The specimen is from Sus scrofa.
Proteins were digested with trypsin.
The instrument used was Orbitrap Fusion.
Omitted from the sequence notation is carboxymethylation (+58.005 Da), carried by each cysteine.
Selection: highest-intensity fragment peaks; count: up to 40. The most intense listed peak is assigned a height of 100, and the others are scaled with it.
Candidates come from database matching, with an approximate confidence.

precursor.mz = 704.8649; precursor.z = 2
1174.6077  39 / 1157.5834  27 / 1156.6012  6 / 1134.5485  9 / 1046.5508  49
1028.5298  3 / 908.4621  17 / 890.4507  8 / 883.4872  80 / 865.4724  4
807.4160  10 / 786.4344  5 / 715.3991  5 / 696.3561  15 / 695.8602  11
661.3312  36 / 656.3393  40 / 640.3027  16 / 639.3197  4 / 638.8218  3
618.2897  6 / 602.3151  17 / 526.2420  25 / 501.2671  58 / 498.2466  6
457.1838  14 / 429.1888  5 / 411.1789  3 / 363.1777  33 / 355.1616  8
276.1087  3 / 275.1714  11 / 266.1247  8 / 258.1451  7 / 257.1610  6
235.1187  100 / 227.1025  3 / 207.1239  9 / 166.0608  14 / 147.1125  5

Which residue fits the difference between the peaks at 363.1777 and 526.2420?
The peaks are 163.0643 apart, matching tyrosine (Y) with residue mass 163.0633.

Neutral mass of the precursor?
A neutral mass of 1407.715 Da follows from (m/z − 1.00728) × 2.

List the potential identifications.
PHQYPALTPEQK - 0.99

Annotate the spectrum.
- y1, 147.1125
- a2, 207.1239
- PE internal, 227.1025
- b2, 235.1187
- y2-18, 257.1610
- y2-17, 258.1451
- HQ internal, 266.1247
- y2, 275.1714
- PEQ internal, 355.1616
- b3, 363.1777
- HQY internal, 429.1888
- a4, 498.2466
- y4, 501.2671
- b4, 526.2420
- y5, 602.3151
- y11(2+), 656.3393
- p-18(2+), 695.8602
- p-17(2+), 696.3561
- y6, 715.3991
- y7, 786.4344
- b7, 807.4160
- y8-18, 865.4724
- y8, 883.4872
- b8-18, 890.4507
- b8, 908.4621
- y9, 1046.5508
- b10, 1134.5485
- y10-18, 1156.6012
- y10-17, 1157.5834
- y10, 1174.6077

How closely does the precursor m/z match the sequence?
Expected m/z 704.8646; deviation +0.4 ppm.

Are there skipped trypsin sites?
The peptide contains none.

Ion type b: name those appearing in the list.
b2, b3, b4, b7, b8 and b10.